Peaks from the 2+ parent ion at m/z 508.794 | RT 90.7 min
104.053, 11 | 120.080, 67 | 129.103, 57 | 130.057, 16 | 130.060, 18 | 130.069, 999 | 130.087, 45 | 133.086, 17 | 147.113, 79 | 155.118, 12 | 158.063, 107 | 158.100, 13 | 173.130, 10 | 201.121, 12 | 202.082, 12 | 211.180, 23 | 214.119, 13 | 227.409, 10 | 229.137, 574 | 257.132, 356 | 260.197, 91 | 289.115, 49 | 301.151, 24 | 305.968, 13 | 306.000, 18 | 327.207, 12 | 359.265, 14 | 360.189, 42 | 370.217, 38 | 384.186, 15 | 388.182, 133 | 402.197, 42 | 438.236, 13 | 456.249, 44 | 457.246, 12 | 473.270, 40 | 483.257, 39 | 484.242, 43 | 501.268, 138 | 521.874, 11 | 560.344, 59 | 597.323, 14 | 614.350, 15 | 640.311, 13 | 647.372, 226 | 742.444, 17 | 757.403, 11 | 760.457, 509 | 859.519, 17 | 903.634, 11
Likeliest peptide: (+26.02)-MVISSNVLK (prob. 85%) / another sequence or form (prob. 15%)
Modifications: an acetaldehyde adduct on the N-terminus; Organism: Clostridioides difficile; Order not shown by the fragments: S5-N6
Peak annotations: 104.053: immonium M, 129.103: y1-H2O, 130.069: a1, 130.087: y1-NH3, 147.113: y1, 158.063: b1, 173.130: int. IS-CO, 201.121: int. IS, 202.082: int. SN, 214.119: int. NV, 229.137: a2, 257.132: b2, 260.197: y2, 289.115: int. SSN, 301.151: int. SNV, 359.265: y3, 370.217: b3, 388.182: int. SSNV, 402.197: int. ISSN, 457.246: b4, 560.344: y5, 640.311: b6-H2O, 647.372: y6, 742.444: y7-H2O, 760.457: y7, 859.519: y8

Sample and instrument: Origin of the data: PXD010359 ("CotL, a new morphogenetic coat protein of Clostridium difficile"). The sample comes from Clostridioides difficile 630. The sample: strain: 630; material: spores; extract: total spore proteins, urea 8 M. enzyme=trypsin. For these measurements the instrument was Q Exactive HF and fragmentation was done by HCD.